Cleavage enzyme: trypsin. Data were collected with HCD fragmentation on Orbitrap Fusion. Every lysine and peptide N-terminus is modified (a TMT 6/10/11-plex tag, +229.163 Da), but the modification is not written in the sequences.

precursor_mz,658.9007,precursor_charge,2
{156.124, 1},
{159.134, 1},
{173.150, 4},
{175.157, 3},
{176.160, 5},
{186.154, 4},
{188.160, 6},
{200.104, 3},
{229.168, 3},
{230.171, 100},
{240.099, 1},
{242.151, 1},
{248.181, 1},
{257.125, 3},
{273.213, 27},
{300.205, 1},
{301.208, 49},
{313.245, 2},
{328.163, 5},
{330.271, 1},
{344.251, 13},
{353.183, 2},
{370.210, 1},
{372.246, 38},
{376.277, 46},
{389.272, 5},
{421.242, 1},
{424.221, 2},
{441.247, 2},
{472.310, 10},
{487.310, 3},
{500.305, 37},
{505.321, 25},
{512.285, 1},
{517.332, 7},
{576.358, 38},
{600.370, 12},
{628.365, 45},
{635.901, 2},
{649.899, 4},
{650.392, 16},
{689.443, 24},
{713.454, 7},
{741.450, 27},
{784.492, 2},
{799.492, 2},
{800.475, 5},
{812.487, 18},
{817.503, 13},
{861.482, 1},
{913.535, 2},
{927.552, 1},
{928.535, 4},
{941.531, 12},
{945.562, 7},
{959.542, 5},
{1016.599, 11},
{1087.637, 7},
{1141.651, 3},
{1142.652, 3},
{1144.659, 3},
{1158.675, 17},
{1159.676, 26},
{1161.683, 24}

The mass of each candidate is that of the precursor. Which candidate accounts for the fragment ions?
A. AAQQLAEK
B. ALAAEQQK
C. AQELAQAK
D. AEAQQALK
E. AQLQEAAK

A - AAQQLAEK.

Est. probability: 0.99
Fragment ions: intact tag = 230.171, b1 = 301.208, y1 = 376.277, b4 = 628.365, b2 = 372.246, y3 = 576.358, b3 = 500.305, a1 = 273.213, b5 = 741.450, y2 = 505.321, y4 = 689.443, b6 = 812.487, parent-NH3++ = 650.392, a2 = 344.251, y5 = 817.503, a4 = 600.370, b7 = 941.531, y7 = 1016.599, a3 = 472.310, a5 = 713.454, y6 = 945.562, y5-NH3 = 800.475, int. AQQ = 328.163, parent-H2O++ = 649.899, y6-NH3 = 928.535, int. AQ = 200.104, y2-H2O = 487.310, int. QQ = 257.125, y5-H2O = 799.492, a7 = 913.535, int. AQQL = 441.247, a6 = 784.492, y6-H2O = 927.552, int. QQL = 370.210, int. QL = 242.151